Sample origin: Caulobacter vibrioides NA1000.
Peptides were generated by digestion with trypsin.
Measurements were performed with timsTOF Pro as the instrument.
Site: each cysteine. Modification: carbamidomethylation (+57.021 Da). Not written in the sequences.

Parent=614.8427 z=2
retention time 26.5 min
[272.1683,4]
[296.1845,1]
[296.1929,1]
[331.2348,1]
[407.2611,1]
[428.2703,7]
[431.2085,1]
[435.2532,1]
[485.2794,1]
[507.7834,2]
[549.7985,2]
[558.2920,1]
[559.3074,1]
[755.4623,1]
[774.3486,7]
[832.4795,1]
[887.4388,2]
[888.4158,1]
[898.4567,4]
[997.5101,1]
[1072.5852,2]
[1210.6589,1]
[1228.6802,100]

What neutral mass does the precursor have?
Applying (m/z − 1.00728) × 2 yields 1227.671 Da.

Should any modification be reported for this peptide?
The answer is no.

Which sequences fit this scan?
* ITVCVLDRPR	confident, 99%

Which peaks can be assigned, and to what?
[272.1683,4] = y_2
[296.1845,1] = none
[296.1929,1] = b_3-H2O
[331.2348,1] = none
[407.2611,1] = none
[428.2703,7] = y_3
[431.2085,1] = none
[435.2532,1] = none
[485.2794,1] = none
[507.7834,2] = y_8++
[549.7985,2] = y_9-NH3++
[558.2920,1] = y_9++
[559.3074,1] = none
[755.4623,1] = y_6
[774.3486,7] = none
[832.4795,1] = none
[887.4388,2] = none
[888.4158,1] = none
[898.4567,4] = y_7-NH3
[997.5101,1] = y_8-NH3
[1072.5852,2] = none
[1210.6589,1] = none
[1228.6802,100] = precursor

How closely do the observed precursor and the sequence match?
theoretical_mz=614.8452; error=-4.0 ppm.